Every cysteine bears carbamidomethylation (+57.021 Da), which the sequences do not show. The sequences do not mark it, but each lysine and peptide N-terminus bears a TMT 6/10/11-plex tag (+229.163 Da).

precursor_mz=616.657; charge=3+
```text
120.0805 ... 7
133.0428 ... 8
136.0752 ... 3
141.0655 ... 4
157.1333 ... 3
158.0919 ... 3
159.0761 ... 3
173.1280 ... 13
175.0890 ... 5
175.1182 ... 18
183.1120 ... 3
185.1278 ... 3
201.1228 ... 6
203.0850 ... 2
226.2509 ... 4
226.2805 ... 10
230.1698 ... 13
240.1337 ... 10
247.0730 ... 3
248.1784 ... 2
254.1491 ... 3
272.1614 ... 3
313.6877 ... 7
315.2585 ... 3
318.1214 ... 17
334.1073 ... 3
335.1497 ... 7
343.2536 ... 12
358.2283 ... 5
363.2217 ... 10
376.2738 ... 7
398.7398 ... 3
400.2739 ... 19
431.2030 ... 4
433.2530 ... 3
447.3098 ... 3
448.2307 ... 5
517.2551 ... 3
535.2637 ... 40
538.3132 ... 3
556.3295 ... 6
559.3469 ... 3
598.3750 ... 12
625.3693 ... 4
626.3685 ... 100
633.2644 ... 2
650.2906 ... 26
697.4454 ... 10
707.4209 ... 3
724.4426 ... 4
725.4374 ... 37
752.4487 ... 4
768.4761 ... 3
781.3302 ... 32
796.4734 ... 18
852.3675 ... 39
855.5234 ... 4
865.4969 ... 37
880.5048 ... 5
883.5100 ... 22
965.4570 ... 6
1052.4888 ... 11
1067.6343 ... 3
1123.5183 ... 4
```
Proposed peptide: LGPEVASLAMDSLCR (firm)
Chemical formula: C75[13C]4H135N20[15N]O25S2; Monoisotopic mass: 1846.9484 Da; Bond coverage: 13 of 14; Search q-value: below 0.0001; Protein's organism: Homo sapiens; Measured neutral mass: 1846.949 Da; Residues the ladder does not order: P3-E4
Peak identities:
```text
120.0805 ... 7 [?]
133.0428 ... 8 [imm. C(cam)]
136.0752 ... 3 [?]
141.0655 ... 4 [internal AS-H2O]
157.1333 ... 3 [internal LA-CO]
158.0919 ... 3 [y1-NH3]
159.0761 ... 3 [internal AS]
173.1280 ... 13 [internal SL-CO]
175.0890 ... 5 [internal AM-CO]
175.1182 ... 18 [y1]
183.1120 ... 3 [internal SL-H2O]
185.1278 ... 3 [internal LA]
201.1228 ... 6 [internal SL]
203.0850 ... 2 [internal AM]
226.2509 ... 4 [?]
226.2805 ... 10 [?]
230.1698 ... 13 [tag ion]
240.1337 ... 10 [?]
247.0730 ... 3 [internal MD]
248.1784 ... 2 [?]
254.1491 ... 3 [internal ASL-H2O]
272.1614 ... 3 [internal ASL]
313.6877 ... 7 [?]
315.2585 ... 3 [a1]
318.1214 ... 17 [y2-NH3]
334.1073 ... 3 [internal MDS]
335.1497 ... 7 [y2]
343.2536 ... 12 [b1]
358.2283 ... 5 [?]
363.2217 ... 10 [?]
376.2738 ... 7 [?]
398.7398 ... 3 [?]
400.2739 ... 19 [b2]
431.2030 ... 4 [y3-NH3]
433.2530 ... 3 [?]
447.3098 ... 3 [?]
448.2307 ... 5 [y3]
517.2551 ... 3 [y4-H2O]
535.2637 ... 40 [y4]
538.3132 ... 3 [?]
556.3295 ... 6 [?]
559.3469 ... 3 [?]
598.3750 ... 12 [a4]
625.3693 ... 4 [?]
626.3685 ... 100 [b4]
633.2644 ... 2 [y5-NH3]
650.2906 ... 26 [y5]
697.4454 ... 10 [a5]
707.4209 ... 3 [b5-H2O]
724.4426 ... 4 [?]
725.4374 ... 37 [b5]
752.4487 ... 4 [?]
768.4761 ... 3 [a6]
781.3302 ... 32 [y6]
796.4734 ... 18 [b6]
852.3675 ... 39 [y7]
855.5234 ... 4 [?]
865.4969 ... 37 [b7-H2O]
880.5048 ... 5 [?]
883.5100 ... 22 [b7]
965.4570 ... 6 [y8]
1052.4888 ... 11 [y9]
1067.6343 ... 3 [b9]
1123.5183 ... 4 [y10]
```

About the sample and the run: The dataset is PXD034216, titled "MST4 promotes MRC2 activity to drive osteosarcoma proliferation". Species sampled: Homo sapiens. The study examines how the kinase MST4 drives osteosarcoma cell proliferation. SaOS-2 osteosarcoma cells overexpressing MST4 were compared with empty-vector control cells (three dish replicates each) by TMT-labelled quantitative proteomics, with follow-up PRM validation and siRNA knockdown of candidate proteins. Sample details: strain: SaOS-2; material: osteosarcoma cells; tmt mix: MST4 overexpression and empty vector control, three replicates each. For digestion, trypsin was used. Fragmentation was carried out by HCD, with Orbitrap Fusion as the instrument.